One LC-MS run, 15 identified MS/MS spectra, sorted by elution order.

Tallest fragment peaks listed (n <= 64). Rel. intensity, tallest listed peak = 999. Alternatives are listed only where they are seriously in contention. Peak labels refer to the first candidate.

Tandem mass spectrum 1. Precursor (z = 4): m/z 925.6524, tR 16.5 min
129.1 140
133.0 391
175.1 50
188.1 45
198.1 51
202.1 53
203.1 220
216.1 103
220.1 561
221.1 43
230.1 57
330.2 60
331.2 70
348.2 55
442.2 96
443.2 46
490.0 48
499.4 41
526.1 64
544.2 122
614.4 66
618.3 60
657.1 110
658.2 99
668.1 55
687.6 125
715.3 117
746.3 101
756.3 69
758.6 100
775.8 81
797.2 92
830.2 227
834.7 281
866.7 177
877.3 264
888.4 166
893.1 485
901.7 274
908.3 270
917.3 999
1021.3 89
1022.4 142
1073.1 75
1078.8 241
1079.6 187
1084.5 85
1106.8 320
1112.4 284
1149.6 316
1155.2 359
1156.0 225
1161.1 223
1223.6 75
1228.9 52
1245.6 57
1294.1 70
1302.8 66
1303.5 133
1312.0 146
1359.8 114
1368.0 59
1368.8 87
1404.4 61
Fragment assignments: 133.0 = y(1) +N | 220.1 = y(2) +S | 348.2 = y(3) +Q | 1078.8 = y(10) | 756.3 = y(14)^2+ | 216.1 = b(2) +QS | 1245.6 = b(11) | 1312.0 = b(24)^2+ | 1161.1 = b(32)^3+ | 202.1 = y(2)-H2O | 203.1 = y(2)-NH3 | 330.2 = y(3)-H2O | 331.2 = y(3)-NH3 | 198.1 = b(2)-H2O | 544.2 = b(5)-NH3 | 1302.8 = b(24)-H2O^2+ | 1155.2 = b(32)-H2O^3+ | 188.1 = a(2)
Candidate peptides:
1) QSEDTNPESKESDTKNEVNGTSEDIKSEGDTQSN (fairly high)

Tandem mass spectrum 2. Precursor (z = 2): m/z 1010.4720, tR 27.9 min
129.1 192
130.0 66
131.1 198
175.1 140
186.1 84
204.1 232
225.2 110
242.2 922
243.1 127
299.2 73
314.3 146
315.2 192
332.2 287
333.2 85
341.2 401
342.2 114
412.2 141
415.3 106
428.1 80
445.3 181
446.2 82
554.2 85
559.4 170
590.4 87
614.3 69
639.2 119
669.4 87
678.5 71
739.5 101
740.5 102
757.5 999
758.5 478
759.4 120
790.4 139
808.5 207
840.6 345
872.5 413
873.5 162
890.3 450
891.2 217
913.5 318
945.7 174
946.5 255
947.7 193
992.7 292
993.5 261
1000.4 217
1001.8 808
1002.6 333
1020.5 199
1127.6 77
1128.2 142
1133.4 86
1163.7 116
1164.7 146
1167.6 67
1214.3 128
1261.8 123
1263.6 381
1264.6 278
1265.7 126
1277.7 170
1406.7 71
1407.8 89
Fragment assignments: 175.1 = y(1) +R | 1406.7 = y(11) | 890.3 = y(15)^2+ | 242.2 = b(3) +SGP | 299.2 = b(4) +G | 412.2 = b(5) +L | 315.2 = y(3)-H2O | 428.1 = y(4)-H2O | 1001.8 = precursor-H2O^2+
Candidate peptides:
1) SGPGLSDMHQYSQWLASR (fairly high)

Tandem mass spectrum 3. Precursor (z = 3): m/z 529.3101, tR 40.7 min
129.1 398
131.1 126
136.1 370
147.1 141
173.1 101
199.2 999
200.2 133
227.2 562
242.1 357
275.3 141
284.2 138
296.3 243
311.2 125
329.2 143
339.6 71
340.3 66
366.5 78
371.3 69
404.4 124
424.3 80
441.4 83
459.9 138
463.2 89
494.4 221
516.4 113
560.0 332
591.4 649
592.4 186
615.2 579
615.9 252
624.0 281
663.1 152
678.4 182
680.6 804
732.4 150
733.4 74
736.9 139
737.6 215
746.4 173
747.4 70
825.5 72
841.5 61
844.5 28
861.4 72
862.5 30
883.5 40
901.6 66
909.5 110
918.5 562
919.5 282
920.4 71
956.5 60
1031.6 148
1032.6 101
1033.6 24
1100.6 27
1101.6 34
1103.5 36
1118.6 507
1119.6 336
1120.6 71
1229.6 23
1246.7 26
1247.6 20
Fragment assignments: 147.1 = y(1) +K | 275.3 = y(2) +K | 404.4 = y(3) +E | 732.4 = y(6) +TNI | 861.4 = y(7) +E | 918.5 = y(8) +G | 459.9 = y(8)^2+ | 1031.6 = y(9) +I | 516.4 = y(9)^2+ | 1118.6 = y(10) +S | 560.0 = y(10)^2+ | 1246.7 = y(11) +Q | 624.0 = y(11)^2+ | 680.6 = y(12)^2+ +L | 736.9 = y(13)^2+ +L | 227.2 = b(2) +LL | 340.3 = b(3) +L | 129.1 = y(1)-H2O | 844.5 = y(7)-NH3 | 901.6 = y(8)-NH3 | 1100.6 = y(10)-H2O | 1101.6 = y(10)-NH3 | 1229.6 = y(11)-NH3 | 199.2 = a(2) | 733.4 = y(6) isotope | 862.5 = y(7) isotope | 919.5 = y(8) isotope | 1032.6 = y(9) isotope | 1119.6 = y(10) isotope | 1247.6 = y(11) isotope
Candidate peptides:
1) LLLQSIGETNIEKK (high)

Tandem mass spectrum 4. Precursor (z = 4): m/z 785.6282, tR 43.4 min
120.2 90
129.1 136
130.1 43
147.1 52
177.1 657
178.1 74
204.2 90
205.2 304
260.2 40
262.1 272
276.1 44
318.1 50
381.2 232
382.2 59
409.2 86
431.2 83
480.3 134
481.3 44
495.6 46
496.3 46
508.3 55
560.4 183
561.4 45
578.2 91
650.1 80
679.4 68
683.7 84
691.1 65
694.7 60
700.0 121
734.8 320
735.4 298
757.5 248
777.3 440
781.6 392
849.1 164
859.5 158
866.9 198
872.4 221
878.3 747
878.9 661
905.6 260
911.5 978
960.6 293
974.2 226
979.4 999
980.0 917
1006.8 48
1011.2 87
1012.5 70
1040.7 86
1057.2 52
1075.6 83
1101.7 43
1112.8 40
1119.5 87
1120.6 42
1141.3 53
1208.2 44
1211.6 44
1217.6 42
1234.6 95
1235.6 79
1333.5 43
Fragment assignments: 147.1 = y(1) +K | 204.2 = y(2) +G | 318.1 = y(3) +N | 431.2 = y(4) +L | 560.4 = y(5) +E | 859.5 = y(8) +NGK | 1119.5 = y(10) +EM | 1234.6 = y(11) +D | 1333.5 = y(12) +V | 866.9 = y(16)^2+ | 1057.2 = y(19)^2+ +HED | 849.1 = y(22)^3+ +FER | 878.3 = y(23)^3+ +S | 911.5 = y(24)^3+ +V | 960.6 = y(25)^3+ +F | 979.4 = y(26)^3+ +G | 205.2 = b(2) +GF | 262.1 = b(3) +G | 409.2 = b(4) +F | 508.3 = b(5) +V | 1011.2 = b(18)^2+ | 1075.6 = b(19)^2+ +E | 1141.3 = b(20)^2+ +M | 129.1 = y(1)-H2O | 1101.7 = y(10)-H2O | 177.1 = a(2) | 381.2 = a(4) | 480.3 = a(5) | 781.6 = precursor-H2O^4+ | 120.2 = Imm-F | 561.4 = y(5) isotope | 1120.6 = y(10) isotope | 1235.6 = y(11) isotope
Candidate peptides:
1) GFGFVSFERHEDAQKAVDEMNGKELNGK (high)

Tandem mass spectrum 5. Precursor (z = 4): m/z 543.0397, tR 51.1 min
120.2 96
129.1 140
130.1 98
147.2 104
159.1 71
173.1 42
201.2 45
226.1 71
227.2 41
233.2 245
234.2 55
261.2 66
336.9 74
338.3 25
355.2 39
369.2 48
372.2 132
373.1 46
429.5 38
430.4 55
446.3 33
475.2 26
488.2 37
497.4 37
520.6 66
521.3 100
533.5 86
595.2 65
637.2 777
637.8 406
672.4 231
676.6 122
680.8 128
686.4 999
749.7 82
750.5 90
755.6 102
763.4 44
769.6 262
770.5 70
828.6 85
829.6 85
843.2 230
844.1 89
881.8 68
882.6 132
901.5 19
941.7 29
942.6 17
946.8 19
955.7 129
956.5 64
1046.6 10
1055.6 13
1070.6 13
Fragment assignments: 147.2 = y(1) +K | 372.2 = y(3) +PK | 686.4 = y(6) +LSN | 521.3 = y(9)^2+ +PEQ | 901.5 = b(7) | 129.1 = y(1)-H2O | 355.2 = y(3)-NH3 | 159.1 = Imm-W | 373.1 = y(3) isotope
Candidate peptides:
1) QELICKWIDPEQLSNPKK (fairly high)

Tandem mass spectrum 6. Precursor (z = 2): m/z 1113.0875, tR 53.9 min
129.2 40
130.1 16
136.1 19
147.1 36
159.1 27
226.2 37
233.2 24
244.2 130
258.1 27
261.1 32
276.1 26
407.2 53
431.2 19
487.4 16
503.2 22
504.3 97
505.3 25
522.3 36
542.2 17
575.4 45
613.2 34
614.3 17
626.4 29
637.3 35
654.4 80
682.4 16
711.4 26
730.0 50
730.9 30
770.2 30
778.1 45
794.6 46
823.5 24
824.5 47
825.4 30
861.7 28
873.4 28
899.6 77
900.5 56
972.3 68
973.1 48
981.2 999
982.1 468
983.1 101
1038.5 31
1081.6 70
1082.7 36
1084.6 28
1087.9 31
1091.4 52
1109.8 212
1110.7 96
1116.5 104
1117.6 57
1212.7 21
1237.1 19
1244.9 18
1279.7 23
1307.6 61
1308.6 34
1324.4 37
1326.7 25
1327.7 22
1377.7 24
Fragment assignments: 147.1 = y(1) +K | 244.2 = y(2) +P | 407.2 = y(3) +Y | 504.3 = y(4) +P | 575.4 = y(5) +A | 1116.5 = y(10) | 1326.7 = y(12) +PI | 711.4 = b(7) | 899.6 = b(9) +ST | 1109.8 = b(11) +PI | 129.2 = y(1)-H2O | 226.2 = y(2)-H2O | 1212.7 = y(11)-NH3 | 136.1 = Imm-Y | 505.3 = y(4) isotope | 1110.7 = b(11) isotope | 1117.6 = y(10) isotope | 1327.7 = y(12) isotope
Candidate peptides:
1) ARTPTLASTPIPPMSEAPYPK (fairly high)

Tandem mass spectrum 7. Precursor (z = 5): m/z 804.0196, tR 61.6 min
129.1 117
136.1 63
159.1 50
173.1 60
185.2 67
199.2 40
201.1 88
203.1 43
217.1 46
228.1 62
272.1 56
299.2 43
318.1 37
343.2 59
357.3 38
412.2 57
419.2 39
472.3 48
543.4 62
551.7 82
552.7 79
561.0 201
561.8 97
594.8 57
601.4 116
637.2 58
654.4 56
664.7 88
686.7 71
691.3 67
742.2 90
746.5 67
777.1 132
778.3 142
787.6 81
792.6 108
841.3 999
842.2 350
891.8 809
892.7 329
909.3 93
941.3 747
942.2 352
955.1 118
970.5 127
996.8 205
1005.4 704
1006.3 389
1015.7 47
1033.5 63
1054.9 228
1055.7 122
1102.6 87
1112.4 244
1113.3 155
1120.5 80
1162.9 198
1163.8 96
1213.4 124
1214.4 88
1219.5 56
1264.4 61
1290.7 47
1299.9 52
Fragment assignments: 792.6 = y(13)^2+ | 841.3 = y(14)^2+ +P | 891.8 = y(15)^2+ +T | 941.3 = y(16)^2+ +V | 1054.9 = y(18)^2+ +VQ | 1112.4 = y(19)^2+ +D | 1162.9 = y(20)^2+ +T | 1213.4 = y(21)^2+ +T | 159.1 = b(3)^2+ +MKG | 691.3 = b(7) | 778.3 = b(8) +S | 1033.5 = b(11) +PSA | 1120.5 = b(12) +S | 561.0 = b(12)^2+ | 1219.5 = b(13) +V | 955.1 = b(20)^2+ | 129.1 = y(1)-H2O | 299.2 = b(3)-H2O | 742.2 = y(12)^2+ or y(19)^3+ | 1005.4 = y(17)^2+ or a(11)
Candidate peptides:
1) MKGSASESPSASVAEATTTDVQVTPTALLQLDREQIRK (fairly high)

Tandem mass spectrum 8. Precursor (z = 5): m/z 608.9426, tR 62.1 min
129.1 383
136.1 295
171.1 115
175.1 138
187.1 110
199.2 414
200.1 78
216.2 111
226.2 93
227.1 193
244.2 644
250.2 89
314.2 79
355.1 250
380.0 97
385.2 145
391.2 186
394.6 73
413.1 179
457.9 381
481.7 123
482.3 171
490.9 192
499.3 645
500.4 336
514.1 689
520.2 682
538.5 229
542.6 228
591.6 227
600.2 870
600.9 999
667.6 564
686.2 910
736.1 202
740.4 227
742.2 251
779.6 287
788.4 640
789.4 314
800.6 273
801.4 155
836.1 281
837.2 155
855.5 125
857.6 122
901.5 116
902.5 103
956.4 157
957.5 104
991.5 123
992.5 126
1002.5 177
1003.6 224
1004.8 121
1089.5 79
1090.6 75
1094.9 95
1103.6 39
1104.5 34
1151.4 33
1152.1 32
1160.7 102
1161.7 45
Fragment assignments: 175.1 = y(1) +R | 499.3 = y(4) +PVQ | 250.2 = y(4)^2+ | 314.2 = y(5)^2+ +K | 740.4 = y(6) +L | 1103.6 = y(9) +SYL | 1160.7 = y(10) +G | 686.2 = y(12)^2+ +PL | 457.9 = y(12)^3+ | 226.2 = b(3)^2+ +FFR | 667.6 = b(10)^2+ | 736.1 = b(11)^2+ +H | 779.6 = b(12)^2+ +S | 520.2 = b(12)^3+ | 836.1 = b(13)^2+ +L | 1094.9 = b(18)^2+ | 956.4 = b(24)^3+ | 385.2 = y(3)-NH3 | 482.3 = y(4)-NH3 | 136.1 = Imm-Y | 1104.5 = y(9) isotope | 1161.7 = y(10) isotope
Candidate peptides:
1) FFRDRQELLQHSLPLGSYLLKPVQR (high)

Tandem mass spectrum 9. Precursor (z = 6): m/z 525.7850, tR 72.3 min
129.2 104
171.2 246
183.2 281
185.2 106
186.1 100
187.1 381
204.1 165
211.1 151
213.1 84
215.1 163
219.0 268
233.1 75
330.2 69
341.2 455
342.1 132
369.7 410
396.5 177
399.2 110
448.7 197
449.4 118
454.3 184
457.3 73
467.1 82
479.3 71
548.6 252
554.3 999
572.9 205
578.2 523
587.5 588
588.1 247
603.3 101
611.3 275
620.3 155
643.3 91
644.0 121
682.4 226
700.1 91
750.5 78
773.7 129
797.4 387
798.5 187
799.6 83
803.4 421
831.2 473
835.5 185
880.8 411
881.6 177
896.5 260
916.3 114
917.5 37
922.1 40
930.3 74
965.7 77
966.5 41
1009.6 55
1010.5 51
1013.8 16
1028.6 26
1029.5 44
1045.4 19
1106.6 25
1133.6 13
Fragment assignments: 204.1 = y(2) +GK | 341.2 = y(3) +H | 171.2 = y(3)^2+ | 454.3 = y(4) +I | 682.4 = y(6) +DL | 797.4 = y(7) +D | 399.2 = y(7)^2+ | 896.5 = y(8) +V | 448.7 = y(8)^2+ | 1009.6 = y(9) +L | 1106.6 = y(10) +P | 803.4 = y(15)^2+ | 1028.6 = b(9) | 643.3 = b(11)^2+ +KE | 700.1 = b(12)^2+ +L | 773.7 = b(13)^2+ +F | 831.2 = b(14)^2+ +D | 880.8 = b(15)^2+ +V | 587.5 = b(15)^3+ | 930.3 = b(16)^2+ +V | 187.1 = y(2)-NH3 | 129.2 = a(1) or y(1)-H2O | 554.3 = b(14)^3+ or y(10)^2+ | 798.5 = y(7) isotope
Candidate peptides:
1) RVFGTHTTQKELFDVVANPLVDDLIHGK (high)

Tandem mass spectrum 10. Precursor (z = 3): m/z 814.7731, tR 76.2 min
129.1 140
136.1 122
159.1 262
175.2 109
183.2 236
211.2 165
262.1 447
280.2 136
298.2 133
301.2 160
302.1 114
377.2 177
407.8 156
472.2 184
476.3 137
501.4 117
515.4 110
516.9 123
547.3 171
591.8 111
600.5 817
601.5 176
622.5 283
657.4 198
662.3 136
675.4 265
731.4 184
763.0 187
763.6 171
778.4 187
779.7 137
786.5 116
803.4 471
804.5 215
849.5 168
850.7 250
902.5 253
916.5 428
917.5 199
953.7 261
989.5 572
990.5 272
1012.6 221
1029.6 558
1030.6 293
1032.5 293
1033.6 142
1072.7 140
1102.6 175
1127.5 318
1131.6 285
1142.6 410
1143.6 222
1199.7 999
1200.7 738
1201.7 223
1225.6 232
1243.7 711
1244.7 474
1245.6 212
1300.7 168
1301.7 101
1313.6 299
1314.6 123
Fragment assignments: 175.2 = y(1) +R | 262.1 = y(2) +S | 377.2 = y(3) +D | 476.3 = y(4) +V | 547.3 = y(5) +A | 675.4 = y(6) +Q | 803.4 = y(7) +Q | 902.5 = y(8) +V | 989.5 = y(9) +S | 1102.6 = y(10) +L | 1199.7 = y(11) +P | 600.5 = y(11)^2+ | 1300.7 = y(12) +T | 301.2 = b(5)^2+ | 916.5 = b(8) +GEE | 1029.6 = b(9) +I | 515.4 = b(9)^2+ | 1142.6 = b(10) +L | 1243.7 = b(11) +T | 622.5 = b(11)^2+ | 1012.6 = b(9)-NH3 | 1225.6 = b(11)-H2O | 804.5 = y(7) isotope | 917.5 = b(8) isotope | 990.5 = y(9) isotope | 1030.6 = b(9) isotope | 1143.6 = b(10) isotope | 1200.7 = y(11) isotope | 1244.7 = b(11) isotope | 1301.7 = y(12) isotope
Candidate peptides:
1) SMILRGEEILTPLSVQQAVDSR (high)

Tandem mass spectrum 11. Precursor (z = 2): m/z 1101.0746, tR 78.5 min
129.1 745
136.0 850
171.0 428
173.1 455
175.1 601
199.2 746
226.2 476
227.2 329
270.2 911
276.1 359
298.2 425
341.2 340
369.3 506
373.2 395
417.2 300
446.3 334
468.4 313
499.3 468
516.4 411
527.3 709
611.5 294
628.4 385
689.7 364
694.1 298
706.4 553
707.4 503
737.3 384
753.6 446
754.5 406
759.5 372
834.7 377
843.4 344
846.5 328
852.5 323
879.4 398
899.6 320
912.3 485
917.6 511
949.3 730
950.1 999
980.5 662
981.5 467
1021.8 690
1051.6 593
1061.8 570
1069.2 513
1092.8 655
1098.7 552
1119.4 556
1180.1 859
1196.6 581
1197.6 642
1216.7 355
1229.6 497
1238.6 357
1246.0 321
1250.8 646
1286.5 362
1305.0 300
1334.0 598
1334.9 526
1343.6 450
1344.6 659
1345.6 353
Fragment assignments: 175.1 = y(1) +R | 276.1 = y(2) +T | 446.3 = y(4) +IG | 706.4 = y(6) +PY | 1196.6 = y(11) | 1343.6 = y(12) +F | 843.4 = y(15)^2+ +KDV | 1051.6 = y(19)^2+ | 199.2 = b(2) +VV | 270.2 = b(3) +A | 369.3 = b(4) +V | 516.4 = b(5) +F | 759.5 = b(7) +KD | 136.0 = Imm-Y
Candidate peptides:
1) VVAVFKDVFASNSMPYIGTR (high)

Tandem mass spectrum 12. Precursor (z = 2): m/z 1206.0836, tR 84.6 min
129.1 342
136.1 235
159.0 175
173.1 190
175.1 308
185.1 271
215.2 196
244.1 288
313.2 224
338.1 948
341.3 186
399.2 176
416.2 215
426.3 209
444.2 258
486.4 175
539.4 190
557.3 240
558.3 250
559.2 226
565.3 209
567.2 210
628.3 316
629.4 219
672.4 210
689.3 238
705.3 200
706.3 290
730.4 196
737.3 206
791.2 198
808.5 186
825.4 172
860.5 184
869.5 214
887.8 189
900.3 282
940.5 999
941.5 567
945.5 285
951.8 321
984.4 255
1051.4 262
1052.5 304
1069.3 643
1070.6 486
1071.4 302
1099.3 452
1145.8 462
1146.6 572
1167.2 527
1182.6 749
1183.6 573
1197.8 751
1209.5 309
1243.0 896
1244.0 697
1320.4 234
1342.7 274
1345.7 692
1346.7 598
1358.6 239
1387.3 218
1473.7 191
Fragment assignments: 175.1 = y(1) +R | 338.1 = y(2) +Y | 567.2 = y(4) +ND | 730.4 = y(5) +Y | 940.5 = y(7) +PL | 1069.3 = y(8) +E | 1182.6 = y(9) +L | 1345.7 = y(10) +Y | 1473.7 = y(11) +K | 737.3 = y(11)^2+ | 984.4 = y(15)^2+ | 1070.6 = y(17)^2+ +TA | 1099.3 = y(18)^2+ +G | 215.2 = b(2) +LT | 444.2 = b(5) +GTA | 557.3 = b(6) +I | 672.4 = b(7) +D | 1342.7 = b(12) | 825.4 = y(6)-H2O | 1051.4 = y(8)-H2O | 1052.5 = y(8)-NH3 | 426.3 = b(5)-H2O | 539.4 = b(6)-H2O | 244.1 = a(3) | 416.2 = a(5) | 136.1 = Imm-Y | 941.5 = y(7) isotope | 1183.6 = y(9) isotope | 1346.7 = y(10) isotope
Candidate peptides:
1) LTGTAIDCYKYLEPLYNDYR (high)

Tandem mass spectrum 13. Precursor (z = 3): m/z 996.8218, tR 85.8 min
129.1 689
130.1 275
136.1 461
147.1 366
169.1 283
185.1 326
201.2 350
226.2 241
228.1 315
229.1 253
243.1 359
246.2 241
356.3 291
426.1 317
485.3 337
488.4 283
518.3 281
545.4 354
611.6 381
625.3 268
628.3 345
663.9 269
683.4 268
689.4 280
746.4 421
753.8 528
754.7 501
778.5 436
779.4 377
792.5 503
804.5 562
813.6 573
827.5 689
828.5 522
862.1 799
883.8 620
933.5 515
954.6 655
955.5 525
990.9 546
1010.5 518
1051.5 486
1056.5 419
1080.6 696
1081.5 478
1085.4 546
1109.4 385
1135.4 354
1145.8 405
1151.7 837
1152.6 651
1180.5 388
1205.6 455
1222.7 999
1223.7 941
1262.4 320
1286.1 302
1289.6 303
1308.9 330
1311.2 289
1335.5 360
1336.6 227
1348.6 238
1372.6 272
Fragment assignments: 147.1 = y(1) +K | 246.2 = y(2) +V | 488.4 = y(4) +NK | 545.4 = y(5) +G | 804.5 = y(8) +GSD | 933.5 = y(9) +E | 1080.6 = y(10) +F | 1151.7 = y(11) +A | 1222.7 = y(12) +A | 1109.4 = y(20)^2+ | 1180.5 = y(22)^2+ +AA | 1308.9 = y(24)^2+ +EK | 625.3 = b(11)^2+ | 689.4 = b(12)^2+ +E | 753.8 = b(13)^2+ +E | 827.5 = b(14)^2+ +F | 883.8 = b(15)^2+ +L | 1372.6 = b(25)^2+ | 129.1 = y(1)-H2O | 356.3 = y(3)-H2O | 485.3 = b(4)-NH3 | 683.4 = b(6)-H2O | 990.9 = precursor-H2O^3+ | 136.1 = Imm-Y | 1081.5 = y(10) isotope | 1152.6 = y(11) isotope | 1223.7 = y(12) isotope
Candidate peptides:
1) KEDEKAAAEIYEEFLAAFEGSDGNKVK (high)

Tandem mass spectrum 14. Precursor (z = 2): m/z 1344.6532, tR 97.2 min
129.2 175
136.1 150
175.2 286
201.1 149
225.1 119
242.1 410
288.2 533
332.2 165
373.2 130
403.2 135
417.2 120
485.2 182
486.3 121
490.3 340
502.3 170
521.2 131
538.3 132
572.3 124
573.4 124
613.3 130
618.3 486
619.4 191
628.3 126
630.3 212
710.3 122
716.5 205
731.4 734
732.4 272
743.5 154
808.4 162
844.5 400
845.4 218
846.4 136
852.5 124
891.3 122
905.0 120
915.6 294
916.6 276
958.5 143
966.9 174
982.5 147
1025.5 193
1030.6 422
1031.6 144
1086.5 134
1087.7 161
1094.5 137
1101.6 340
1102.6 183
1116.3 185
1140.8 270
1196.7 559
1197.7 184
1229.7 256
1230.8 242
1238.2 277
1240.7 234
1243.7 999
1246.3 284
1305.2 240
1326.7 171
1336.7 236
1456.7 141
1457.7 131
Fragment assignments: 175.2 = y(1) +R | 288.2 = y(2) +I | 403.2 = y(3) +D | 490.3 = y(4) +S | 618.3 = y(5) +Q | 731.4 = y(6) +L | 844.5 = y(7) +L | 915.6 = y(8) +A | 1030.6 = y(9) +D | 1101.6 = y(10) +A | 1229.7 = y(11) +Q | 1456.7 = y(13) +LN | 242.1 = b(2) +LQ | 373.2 = b(3) +M | 502.3 = b(4) +E | 630.3 = b(6) +AG | 743.5 = b(7) +L | 846.4 = b(8) +C | 1326.7 = y(12)-NH3 | 225.1 = b(2)-NH3 | 485.2 = b(4)-NH3 | 613.3 = b(6)-NH3 | 958.5 = b(9)-NH3 | 1086.5 = b(10)-H2O | 619.4 = y(5) isotope | 732.4 = y(6) isotope | 845.4 = y(7) isotope | 1031.6 = y(9) isotope | 1102.6 = y(10) isotope | 1230.8 = y(11) isotope | 1457.7 = y(13) isotope
Candidate peptides:
1) LQMEAGLCEEQLNQADALLQSDIR (high)

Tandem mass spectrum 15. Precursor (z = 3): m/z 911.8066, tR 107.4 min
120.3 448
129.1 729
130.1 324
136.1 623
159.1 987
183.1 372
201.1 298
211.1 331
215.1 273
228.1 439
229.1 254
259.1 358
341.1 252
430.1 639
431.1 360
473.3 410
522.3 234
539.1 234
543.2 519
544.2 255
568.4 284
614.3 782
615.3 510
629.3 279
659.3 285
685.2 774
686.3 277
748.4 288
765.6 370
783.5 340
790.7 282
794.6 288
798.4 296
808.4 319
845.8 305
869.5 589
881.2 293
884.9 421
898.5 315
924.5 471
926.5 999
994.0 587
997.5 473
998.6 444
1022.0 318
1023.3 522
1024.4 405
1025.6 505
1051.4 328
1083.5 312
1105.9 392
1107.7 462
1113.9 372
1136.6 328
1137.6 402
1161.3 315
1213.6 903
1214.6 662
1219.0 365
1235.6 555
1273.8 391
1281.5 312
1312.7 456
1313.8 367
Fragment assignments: 473.3 = y(5) | 659.3 = y(6) +W | 869.5 = y(8) +PL | 926.5 = y(9) +G | 997.5 = y(10) +A | 1213.6 = y(12) +SE | 1312.7 = y(13) +V | 1083.5 = y(21)^2+ | 228.1 = b(2) +VQ | 341.1 = b(3) +L | 568.4 = b(6) +GGL | 783.5 = b(9) +GSA | 1107.7 = b(12) +PLN | 1235.6 = b(13) +Q | 129.1 = y(1)-H2O | 159.1 = Imm-W | 1214.6 = y(12) isotope | 1313.8 = y(13) isotope
Candidate peptides:
1) VQLGGLGSAPLNQWVSEAGPLWGGPDK (high)

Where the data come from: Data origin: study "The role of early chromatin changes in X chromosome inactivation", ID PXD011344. The sample analysed here came from Mus musculus. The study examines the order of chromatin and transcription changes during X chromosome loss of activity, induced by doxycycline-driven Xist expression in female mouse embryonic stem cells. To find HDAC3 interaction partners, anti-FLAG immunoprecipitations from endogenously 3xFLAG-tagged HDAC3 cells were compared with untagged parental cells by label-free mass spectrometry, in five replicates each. Experimental condition: strain: TX1072 female embryonic stem cell line or derived clone; material: embryonic stem cell nuclear extract; extract: anti-FLAG immunoprecipitation, on-bead digest. Peptides were produced with trypsin as the protease. Recorded with HCD fragmentation (instrument: Orbitrap Fusion). Fragment m/z values are accurate only to about 0.5.